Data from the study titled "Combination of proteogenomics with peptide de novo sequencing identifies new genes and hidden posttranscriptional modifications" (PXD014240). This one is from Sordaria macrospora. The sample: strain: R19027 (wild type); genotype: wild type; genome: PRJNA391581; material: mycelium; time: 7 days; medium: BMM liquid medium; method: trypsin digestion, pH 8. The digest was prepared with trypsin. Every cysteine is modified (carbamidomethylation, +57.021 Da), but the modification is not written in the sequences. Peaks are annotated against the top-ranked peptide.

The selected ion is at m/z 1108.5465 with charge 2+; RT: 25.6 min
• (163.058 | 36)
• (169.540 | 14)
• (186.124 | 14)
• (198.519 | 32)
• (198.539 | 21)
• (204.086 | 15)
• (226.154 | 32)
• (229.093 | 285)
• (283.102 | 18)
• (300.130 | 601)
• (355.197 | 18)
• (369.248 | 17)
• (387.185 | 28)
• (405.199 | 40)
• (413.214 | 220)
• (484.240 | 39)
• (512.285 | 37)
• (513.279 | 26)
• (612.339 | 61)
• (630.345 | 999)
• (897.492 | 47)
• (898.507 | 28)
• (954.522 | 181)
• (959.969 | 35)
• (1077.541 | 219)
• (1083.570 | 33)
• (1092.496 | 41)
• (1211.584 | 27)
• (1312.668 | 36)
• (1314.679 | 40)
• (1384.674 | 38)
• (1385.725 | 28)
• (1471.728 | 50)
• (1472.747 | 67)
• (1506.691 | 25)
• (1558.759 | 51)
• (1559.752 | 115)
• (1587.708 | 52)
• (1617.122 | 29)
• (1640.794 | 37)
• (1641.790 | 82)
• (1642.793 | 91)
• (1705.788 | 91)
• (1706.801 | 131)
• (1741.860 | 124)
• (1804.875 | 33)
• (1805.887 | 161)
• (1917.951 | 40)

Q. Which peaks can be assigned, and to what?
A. 405.199 -> y3, 630.345 -> y5, 897.492 -> y8, 954.522 -> y9, 1083.570 -> y10, 1312.668 -> y12, 229.093 -> b2, 300.130 -> b3, 413.214 -> b4, 512.285 -> b5, 387.185 -> y3-18, 612.339 -> y5-18, 283.102 -> b3-17, 226.154 -> int PK, 355.197 -> int PKE, 484.240 -> int PKEE

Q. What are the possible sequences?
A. {"NNAIVM[Oxidation]SSATQEGPAVPKEEK": "99%"}